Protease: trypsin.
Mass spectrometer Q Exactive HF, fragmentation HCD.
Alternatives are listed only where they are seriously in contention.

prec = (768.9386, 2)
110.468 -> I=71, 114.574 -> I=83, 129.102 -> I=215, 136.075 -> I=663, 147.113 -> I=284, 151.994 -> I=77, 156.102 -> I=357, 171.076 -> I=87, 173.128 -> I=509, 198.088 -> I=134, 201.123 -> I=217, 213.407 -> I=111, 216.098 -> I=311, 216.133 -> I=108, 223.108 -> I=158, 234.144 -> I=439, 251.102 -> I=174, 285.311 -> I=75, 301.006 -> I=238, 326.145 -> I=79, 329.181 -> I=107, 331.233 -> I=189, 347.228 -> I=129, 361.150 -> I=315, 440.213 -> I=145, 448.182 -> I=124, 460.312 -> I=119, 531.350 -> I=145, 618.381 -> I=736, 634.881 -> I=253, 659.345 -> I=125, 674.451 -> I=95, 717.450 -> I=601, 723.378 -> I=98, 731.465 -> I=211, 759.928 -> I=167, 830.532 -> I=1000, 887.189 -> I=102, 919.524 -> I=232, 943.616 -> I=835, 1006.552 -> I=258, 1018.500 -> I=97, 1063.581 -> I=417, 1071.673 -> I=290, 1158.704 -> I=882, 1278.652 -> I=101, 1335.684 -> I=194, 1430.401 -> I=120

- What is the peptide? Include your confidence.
  YSQSQLLVSK[+72.0211]ALK, good, 90%

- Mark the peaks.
  129.102 y1-H2O; 136.075 imm Y; 147.113 y1; 198.088 int SQ-H2O; 216.098 int SQ; 223.108 a2; 251.102 b2; 329.181 int SQL; 331.233 y3; 361.150 b3-H2O; 448.182 b4-H2O; 531.350 y4; 618.381 y5; 634.881 y11-H2O++; 717.450 y6; 759.928 parent-H2O++; 830.532 y7; 943.616 y8; 1071.673 y9; 1158.704 y10

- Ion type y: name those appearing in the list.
  y1, y3, y4, y5, y6, y7, y8, y9 and y10.